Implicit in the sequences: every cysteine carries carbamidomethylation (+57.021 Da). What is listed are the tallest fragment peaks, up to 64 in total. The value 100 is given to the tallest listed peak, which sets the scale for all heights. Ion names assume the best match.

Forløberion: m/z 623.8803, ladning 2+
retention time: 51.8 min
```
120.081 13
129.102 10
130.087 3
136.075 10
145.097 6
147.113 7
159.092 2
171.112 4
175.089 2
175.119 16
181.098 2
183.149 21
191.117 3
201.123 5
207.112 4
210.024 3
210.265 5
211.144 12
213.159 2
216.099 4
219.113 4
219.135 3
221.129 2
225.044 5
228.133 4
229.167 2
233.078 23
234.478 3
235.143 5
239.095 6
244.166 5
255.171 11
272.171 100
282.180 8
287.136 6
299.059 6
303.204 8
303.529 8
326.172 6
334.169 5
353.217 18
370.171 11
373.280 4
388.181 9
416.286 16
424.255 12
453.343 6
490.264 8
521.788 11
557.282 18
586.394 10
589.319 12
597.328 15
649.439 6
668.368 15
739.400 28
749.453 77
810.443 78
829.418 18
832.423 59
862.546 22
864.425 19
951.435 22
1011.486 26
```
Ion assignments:
175.119	y1 +R
272.171	y2 +P
597.328	y5 +PLD
668.368	y6 +A
739.400	y7 +A
810.443	y8 +A
370.171	y3-NH3
326.172	y6-NH3(2+)
282.180	int. PLA
353.217	int. PLAA
424.255	int. PLAAA
Top candidate: ILPLAAAPLDPR (confidence 0.99)
Precursor mass error: +1.2 ppm | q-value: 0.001 | Protein: thiamine phosphate synthase (CHLRE_08g365600v5, A0A2K3DGU0) | Protein's organism: Chlamydomonas reinhardtii | Precursor neutral mass: 1245.746 Da | Residues whose order the peaks leave open: I1-L4, P8-D10

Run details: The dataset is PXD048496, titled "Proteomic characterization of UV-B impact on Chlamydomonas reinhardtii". The sample was sourced from Chlamydomonas reinhardtii. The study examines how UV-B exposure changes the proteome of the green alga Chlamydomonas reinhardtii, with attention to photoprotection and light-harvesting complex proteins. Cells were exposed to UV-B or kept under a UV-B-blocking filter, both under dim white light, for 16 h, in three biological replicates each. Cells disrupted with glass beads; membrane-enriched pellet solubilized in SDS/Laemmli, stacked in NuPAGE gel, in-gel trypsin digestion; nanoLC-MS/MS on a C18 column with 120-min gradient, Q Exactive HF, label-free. Sample conditions: material: cells, membrane-enriched pellet; treatment: control (UV-B blocked); time: 16 h; medium: High Salt Medium. The digest was prepared with trypsin. The instrument was Q Exactive HF.